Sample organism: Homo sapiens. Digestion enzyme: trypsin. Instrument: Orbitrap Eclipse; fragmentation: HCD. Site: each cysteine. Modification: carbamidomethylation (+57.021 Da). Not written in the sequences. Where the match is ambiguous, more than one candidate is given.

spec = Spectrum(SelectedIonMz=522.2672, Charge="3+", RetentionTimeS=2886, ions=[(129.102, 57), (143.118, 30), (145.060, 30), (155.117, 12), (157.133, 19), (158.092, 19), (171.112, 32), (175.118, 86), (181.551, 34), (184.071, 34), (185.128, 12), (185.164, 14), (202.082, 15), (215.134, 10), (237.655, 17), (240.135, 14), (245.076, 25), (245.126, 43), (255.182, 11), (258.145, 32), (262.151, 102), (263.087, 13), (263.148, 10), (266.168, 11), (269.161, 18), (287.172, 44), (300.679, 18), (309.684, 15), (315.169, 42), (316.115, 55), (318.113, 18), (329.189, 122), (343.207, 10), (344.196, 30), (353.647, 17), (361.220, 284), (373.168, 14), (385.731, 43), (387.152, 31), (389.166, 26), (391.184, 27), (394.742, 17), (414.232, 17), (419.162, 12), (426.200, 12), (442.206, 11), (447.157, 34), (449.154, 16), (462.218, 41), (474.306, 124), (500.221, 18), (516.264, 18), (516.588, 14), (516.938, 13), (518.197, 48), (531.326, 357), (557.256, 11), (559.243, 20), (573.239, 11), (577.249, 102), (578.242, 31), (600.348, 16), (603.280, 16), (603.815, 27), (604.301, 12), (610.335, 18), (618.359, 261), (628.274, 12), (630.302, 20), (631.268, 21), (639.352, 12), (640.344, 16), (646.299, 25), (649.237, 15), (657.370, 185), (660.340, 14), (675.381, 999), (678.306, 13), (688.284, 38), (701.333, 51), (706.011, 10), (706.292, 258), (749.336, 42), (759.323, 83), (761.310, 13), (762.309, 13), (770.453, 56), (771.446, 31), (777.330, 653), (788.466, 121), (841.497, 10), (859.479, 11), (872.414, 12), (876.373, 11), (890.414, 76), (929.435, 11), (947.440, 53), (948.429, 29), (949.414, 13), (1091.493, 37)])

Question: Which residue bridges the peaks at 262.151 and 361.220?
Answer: It works out to 99.069, which fits valine (V) (residue mass 99.068).

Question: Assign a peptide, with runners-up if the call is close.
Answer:
* KMMADEALGSGLVSR: almost certain

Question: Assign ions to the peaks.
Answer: y1 = 175.118; y2 = 262.151; y3 = 361.220; y4 = 474.306; y4(2+) = 237.655; y5 = 531.326; y5(2+) = 266.168; y6 = 618.359; y6(2+) = 309.684; y7 = 675.381; y8 = 788.466; y8(2+) = 394.742; b3 = 391.184; b4 = 462.218; b5 = 577.249; b6 = 706.292; b6(2+) = 353.647; b7 = 777.330; b7(2+) = 389.166; b8 = 890.414; b9 = 947.440; b11 = 1091.493; y1-17 = 158.092; y2-17 = 245.126; y3-18 = 343.207; y3-17 = 344.196; y6-18 = 600.348; y6-18(2+) = 300.679; y7-18 = 657.370; y7-18(2+) = 329.189; y8-18 = 770.453; y8-17 = 771.446; y8-18(2+) = 385.731; y9-18 = 841.497; b3-18 = 373.168; b5-18 = 559.243; b6-18 = 688.284; b7-18 = 759.323; b8-18 = 872.414; b9-18 = 929.435; a7 = 749.336; precursor-18(3+) = 516.264; precursor-17(3+) = 516.588; LG-28 internal = 143.118; GS internal = 145.060; AL-28 internal = 157.133; LG internal = 171.112; GSG-18 internal = 184.071; AL internal = 185.128; GSG internal = 202.082; LGS-18 internal = 240.135; DE internal = 245.076; LGS internal = 258.145; MM internal = 263.087; LGSG internal = 315.169; ADE internal = 316.115; MAD internal = 318.113; ADEA internal = 387.152; MADE internal = 447.157; MMAD internal = 449.154

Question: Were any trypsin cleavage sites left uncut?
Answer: 1 (after K1).

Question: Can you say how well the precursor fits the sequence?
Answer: Using the theoretical m/z of 522.2656, one obtains an error of +3.1 ppm.